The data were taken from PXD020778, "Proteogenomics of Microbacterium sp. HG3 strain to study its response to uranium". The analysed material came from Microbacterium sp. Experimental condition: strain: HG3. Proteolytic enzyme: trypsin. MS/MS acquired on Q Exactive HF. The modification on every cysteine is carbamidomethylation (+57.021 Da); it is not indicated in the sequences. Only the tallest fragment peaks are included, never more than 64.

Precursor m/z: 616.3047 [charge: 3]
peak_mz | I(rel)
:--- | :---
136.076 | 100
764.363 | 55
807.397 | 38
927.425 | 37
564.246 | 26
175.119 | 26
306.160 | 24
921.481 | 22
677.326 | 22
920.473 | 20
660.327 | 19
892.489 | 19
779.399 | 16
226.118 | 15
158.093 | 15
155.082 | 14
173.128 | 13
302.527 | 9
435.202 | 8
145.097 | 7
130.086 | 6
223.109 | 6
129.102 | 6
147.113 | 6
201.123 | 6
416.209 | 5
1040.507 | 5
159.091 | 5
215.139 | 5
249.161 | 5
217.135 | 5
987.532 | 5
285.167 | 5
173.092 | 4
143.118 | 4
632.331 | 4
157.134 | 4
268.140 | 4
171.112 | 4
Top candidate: QRMPFFLYSLEEMR
Match confidence: almost certain
Modified residues: none
Calculated mass: 1845.8906 Da
Precursor mass error: +0.9 ppm
Measured neutral mass: 1845.892 Da
Interpreted peaks:
Y immonium	136.076
y6	764.363
b6	807.397
y7	927.425
y4	564.246
y1	175.119
y2	306.160
b7 M+1	921.481
y5	677.326
b7	920.473
b5	660.327
a7	892.489
a6	779.399
y1-NH3	158.093
int(SL-CO)	173.128
y3	435.202
int(SL)	201.123
b3	416.209
y8	1040.507
b2	285.167
a5	632.331
b2-NH3	268.140